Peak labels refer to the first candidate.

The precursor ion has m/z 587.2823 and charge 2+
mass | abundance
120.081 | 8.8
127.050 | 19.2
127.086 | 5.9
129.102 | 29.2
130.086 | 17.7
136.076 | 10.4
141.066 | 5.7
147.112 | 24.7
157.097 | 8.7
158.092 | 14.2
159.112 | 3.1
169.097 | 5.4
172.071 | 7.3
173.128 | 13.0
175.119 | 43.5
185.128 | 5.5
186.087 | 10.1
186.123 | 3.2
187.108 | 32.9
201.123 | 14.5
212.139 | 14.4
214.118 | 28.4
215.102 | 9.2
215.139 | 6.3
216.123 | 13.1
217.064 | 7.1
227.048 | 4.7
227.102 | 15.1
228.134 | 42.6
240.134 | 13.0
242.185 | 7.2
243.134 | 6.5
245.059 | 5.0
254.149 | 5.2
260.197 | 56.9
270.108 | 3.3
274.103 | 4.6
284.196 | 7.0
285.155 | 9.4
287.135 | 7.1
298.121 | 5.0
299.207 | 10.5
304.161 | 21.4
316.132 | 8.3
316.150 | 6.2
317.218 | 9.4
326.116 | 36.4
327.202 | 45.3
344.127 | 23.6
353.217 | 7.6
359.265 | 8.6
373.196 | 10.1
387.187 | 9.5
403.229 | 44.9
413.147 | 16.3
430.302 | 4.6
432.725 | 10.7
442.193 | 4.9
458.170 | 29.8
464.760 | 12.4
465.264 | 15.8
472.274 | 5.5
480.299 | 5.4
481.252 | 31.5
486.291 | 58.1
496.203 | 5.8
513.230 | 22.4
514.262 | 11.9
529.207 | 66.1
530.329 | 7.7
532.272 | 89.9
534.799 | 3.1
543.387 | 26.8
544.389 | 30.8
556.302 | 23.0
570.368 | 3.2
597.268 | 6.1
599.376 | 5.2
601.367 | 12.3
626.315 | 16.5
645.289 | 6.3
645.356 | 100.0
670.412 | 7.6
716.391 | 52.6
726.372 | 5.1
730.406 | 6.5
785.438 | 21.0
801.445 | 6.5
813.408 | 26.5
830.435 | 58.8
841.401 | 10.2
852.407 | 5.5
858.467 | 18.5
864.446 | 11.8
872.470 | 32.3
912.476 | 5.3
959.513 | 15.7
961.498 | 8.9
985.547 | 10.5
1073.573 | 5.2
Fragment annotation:
| m/z | ion |
|---|---|
| 175.119 | y1 +R |
| 304.161 | y2 +E |
| 403.229 | y3 +V |
| 532.272 | y4 +E |
| 645.356 | y5 +L |
| 716.391 | y6 +A |
| 830.435 | y7 +N |
| 245.059 | b2 +C(pyrocam)T |
| 344.127 | b3 +V |
| 458.170 | b4 +N |
| 529.207 | b5 +A |
| 158.092 | y1-NH3 |
| 287.135 | y2-NH3 |
| 514.262 | y4-H2O |
| 813.408 | y7-NH3 |
| 912.476 | y8-NH3 |
| 227.048 | b2-H2O |
| 326.116 | b3-H2O |
| 217.064 | a2 |
| 316.132 | a3 |
| 285.155 | int VNA |
Proposed sequence: C(pyrocam)TVNALEVER (0.75)

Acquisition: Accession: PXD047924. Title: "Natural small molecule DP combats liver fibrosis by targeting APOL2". Species: Homo sapiens. Experimental condition: strain: LX-2; material: hepatic stellate cells (live-cell labeling); comparison: 20 µM DP-PT probe versus 20 µM DP-PT probe plus 100 µM DP. For digestion, trypsin was used. Acquired on Q Exactive with HCD.